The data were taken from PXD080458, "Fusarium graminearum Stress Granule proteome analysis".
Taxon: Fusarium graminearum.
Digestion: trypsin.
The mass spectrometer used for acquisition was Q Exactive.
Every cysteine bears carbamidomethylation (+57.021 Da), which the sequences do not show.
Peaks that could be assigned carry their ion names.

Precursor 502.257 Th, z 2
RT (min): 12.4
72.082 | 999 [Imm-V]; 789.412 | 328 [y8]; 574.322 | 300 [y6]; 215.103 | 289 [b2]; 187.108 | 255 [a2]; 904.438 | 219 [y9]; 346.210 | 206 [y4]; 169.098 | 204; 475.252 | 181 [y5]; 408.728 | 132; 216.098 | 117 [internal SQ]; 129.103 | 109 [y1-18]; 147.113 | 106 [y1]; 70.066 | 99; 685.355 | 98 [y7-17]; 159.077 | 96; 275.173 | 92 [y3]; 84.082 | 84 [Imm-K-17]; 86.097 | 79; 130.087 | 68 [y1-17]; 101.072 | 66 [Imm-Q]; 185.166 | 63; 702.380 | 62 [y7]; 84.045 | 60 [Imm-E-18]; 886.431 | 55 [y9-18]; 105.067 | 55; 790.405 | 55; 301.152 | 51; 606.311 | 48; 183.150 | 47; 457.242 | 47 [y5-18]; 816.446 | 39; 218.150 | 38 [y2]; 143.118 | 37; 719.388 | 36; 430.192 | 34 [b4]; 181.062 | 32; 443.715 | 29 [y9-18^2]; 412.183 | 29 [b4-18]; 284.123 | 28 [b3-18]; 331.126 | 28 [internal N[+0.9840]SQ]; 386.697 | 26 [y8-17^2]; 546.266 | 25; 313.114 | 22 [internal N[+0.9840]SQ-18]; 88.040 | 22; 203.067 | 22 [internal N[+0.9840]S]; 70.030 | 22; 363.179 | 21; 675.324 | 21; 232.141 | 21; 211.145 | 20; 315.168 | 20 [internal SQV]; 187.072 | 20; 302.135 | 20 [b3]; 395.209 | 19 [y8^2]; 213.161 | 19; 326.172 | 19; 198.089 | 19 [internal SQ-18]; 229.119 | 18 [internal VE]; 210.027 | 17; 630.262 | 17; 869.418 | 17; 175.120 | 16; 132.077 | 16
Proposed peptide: VN[+0.9840]SQVEAGAK [near certain]
Mods: deamidation on N2 | Molecular formula: C41H70N12O17 | Calculated mass: 1002.4982 Da | Observed mass: 1002.499 Da | Stretches of unproven order: none